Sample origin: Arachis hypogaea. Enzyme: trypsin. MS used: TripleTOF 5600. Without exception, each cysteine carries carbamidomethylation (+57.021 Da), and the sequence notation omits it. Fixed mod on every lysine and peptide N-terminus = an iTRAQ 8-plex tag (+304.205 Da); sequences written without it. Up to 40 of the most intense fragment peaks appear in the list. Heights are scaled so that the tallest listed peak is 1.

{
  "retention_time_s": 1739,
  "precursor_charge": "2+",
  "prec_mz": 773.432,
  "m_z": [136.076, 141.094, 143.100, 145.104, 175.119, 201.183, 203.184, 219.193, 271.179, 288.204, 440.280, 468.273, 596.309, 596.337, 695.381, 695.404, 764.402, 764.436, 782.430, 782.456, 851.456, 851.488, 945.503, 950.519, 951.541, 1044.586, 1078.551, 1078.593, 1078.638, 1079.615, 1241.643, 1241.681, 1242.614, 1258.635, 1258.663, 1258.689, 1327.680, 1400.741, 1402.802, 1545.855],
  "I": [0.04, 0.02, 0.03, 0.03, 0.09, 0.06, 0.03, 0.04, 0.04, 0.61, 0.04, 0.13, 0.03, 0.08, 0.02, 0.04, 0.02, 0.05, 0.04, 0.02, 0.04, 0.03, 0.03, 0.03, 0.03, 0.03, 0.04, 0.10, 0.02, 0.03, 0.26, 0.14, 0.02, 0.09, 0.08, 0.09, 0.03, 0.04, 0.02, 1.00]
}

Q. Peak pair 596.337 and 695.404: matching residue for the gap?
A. The observed gap, 99.067, agrees with the residue mass of valine (V), 99.068.

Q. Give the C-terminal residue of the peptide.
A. Arginine, i.e. R.

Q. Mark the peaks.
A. 175.119 -> y1, 288.204 -> y2, 764.436 -> y6, 851.456 -> y7, 950.519 -> y8, 1078.593 -> y9, 468.273 -> b1, 596.337 -> b2, 695.404 -> b3, 782.430 -> b4, 945.503 -> b5, 1258.663 -> b8, 271.179 -> y2-NH3, 1241.643 -> b8-NH3, 440.280 -> a1, 1545.855 -> parent, 136.076 -> Imm-Y

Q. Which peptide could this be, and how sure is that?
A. YQVSYVVDLR
Estimated probability: 99%

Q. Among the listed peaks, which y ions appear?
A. y1, y2, y6, y7, y8 and y9.

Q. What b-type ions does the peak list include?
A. b1, b2, b3, b4, b5 and b8.